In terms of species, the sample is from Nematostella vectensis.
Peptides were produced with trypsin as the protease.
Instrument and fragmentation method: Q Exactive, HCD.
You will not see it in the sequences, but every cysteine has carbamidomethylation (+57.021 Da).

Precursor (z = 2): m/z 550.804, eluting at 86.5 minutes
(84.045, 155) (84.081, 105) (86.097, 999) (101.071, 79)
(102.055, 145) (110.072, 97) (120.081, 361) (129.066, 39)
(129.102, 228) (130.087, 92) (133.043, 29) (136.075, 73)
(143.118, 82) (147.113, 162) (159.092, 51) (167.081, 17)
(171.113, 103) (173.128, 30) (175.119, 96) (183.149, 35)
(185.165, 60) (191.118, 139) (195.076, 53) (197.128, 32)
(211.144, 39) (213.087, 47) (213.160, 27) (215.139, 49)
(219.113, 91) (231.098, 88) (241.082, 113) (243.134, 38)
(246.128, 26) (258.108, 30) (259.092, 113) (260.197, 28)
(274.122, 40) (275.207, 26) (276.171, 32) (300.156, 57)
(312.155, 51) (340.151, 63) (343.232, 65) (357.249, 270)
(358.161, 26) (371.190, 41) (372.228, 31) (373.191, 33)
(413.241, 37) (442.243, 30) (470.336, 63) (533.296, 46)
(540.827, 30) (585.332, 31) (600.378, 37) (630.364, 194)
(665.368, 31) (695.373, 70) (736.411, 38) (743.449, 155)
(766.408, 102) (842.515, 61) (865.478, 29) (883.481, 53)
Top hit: EEVICLPLK 0.99
Modifications: only the fixed ones
Theoretical neutral mass: 1099.5947 Da
Bonds covered: 7 of 8
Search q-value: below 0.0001
Peak labels:
y1 147.11
y2 260.20
y3 357.25
y4 470.34
y5 630.36
y6 743.45
y6++ 372.23
y7 842.52
b2 259.09
b3 358.16
y1-H2O 129.10
y1-NH3 130.09
b2-H2O 241.08
b3-H2O 340.15
a1 102.06
a2 231.10
int. LP-CO 183.15
int. VI-CO 185.17
int. LP 211.14
int. VI 213.16
int. IC-CO 246.13
int. IC 274.12
int. VIC 373.19
immonium E-H2O 84.05
immonium K-NH3 84.08
immonium L/I 86.10
immonium C(cam) 133.04
Further peaks fit a co-eluting peptide: LGLEIQEVAGTDFKK (3+, m/z 549.97): b2 171.11, y2 275.21, b4 413.24, y6 695.37, y7 766.41, y8 865.48